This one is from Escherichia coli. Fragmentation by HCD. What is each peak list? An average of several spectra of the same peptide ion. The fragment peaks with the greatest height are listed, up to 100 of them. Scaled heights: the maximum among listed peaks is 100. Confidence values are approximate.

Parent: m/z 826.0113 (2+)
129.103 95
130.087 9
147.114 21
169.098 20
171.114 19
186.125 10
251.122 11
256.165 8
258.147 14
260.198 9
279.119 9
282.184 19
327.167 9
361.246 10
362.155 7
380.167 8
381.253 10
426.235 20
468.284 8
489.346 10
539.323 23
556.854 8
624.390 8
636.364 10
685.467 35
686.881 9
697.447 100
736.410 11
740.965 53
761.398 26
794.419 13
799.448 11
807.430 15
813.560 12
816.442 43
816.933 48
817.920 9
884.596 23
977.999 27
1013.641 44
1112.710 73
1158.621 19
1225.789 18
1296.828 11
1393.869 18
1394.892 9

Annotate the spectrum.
[(129.103, "y1-H2O"), (130.087, "y1-NH3"), (147.114, "y1"), (169.098, "PA internal"), (171.114, "b2"), (258.147, "b3"), (260.198, "y2"), (282.184, "PAI internal"), (327.167, "ASPA internal"), (361.246, "y3"), (381.253, "PAIV internal"), (426.235, "b5"), (489.346, "y4"), (539.323, "b6"), (556.854, "y10 2+"), (685.467, "y6"), (697.447, "y13 2+"), (740.965, "y14 2+"), (813.560, "y7"), (884.596, "y8"), (1013.641, "y9"), (1112.710, "y10"), (1225.789, "y11"), (1296.828, "y12")]

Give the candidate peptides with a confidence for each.
VASPAIVEAKPVKTIK (confident, 99%)

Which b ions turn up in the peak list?
b2, b3, b5 and b6.